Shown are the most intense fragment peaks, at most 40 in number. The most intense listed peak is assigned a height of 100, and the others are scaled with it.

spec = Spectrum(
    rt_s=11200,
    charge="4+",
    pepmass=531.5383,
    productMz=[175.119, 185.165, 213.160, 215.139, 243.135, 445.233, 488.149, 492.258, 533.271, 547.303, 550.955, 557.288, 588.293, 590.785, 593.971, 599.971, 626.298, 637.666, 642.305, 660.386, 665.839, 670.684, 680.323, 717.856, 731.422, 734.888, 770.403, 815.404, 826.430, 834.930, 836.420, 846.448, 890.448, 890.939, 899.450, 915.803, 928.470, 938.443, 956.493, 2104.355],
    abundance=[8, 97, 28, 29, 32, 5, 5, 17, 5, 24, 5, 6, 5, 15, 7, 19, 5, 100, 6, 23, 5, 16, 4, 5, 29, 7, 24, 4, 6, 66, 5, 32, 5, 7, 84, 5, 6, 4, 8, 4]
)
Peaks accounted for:
- 175.12: y1
- 547.30: y4
- 660.39: y5
- 731.42: y6
- 846.45: y7
- 492.26: y8^2+
- 734.89: y12^2+
- 770.40: y13^2+
- 834.93: y14^2+
- 899.45: y15^2+
- 599.97: y15^3+
- 637.67: y16^3+
- 670.68: y17^3+
- 213.16: b2
- 890.45: y15-H2O^2+
- 890.94: y15-NH3^2+
- 185.17: a2
- 215.14: int(IE-CO)
- 243.14: int(IE)
Best match: LVIEEAERSIHDALC(cam)VIR
Est. probability: 99%
Competing matches: nothing close
PTMs: carbamidomethylation on C15
Precursor mass error: +1.7 ppm
Bond coverage: 12 of 17
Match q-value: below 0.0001
Neutral mass: 2122.124 Da
Order taken from the database: E7-I10, C15-I17

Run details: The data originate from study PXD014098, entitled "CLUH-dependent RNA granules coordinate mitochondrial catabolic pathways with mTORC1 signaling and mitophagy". The sample material stems from Mus musculus. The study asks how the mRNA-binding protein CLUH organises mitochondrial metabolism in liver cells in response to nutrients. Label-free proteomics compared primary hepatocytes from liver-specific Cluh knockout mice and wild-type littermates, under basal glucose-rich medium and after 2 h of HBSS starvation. Sample details: material: primary hepatocytes; genotype: liver-specific Cluh knockout. Cleaved with trypsin. Recorded with HCD fragmentation (instrument: Q Exactive).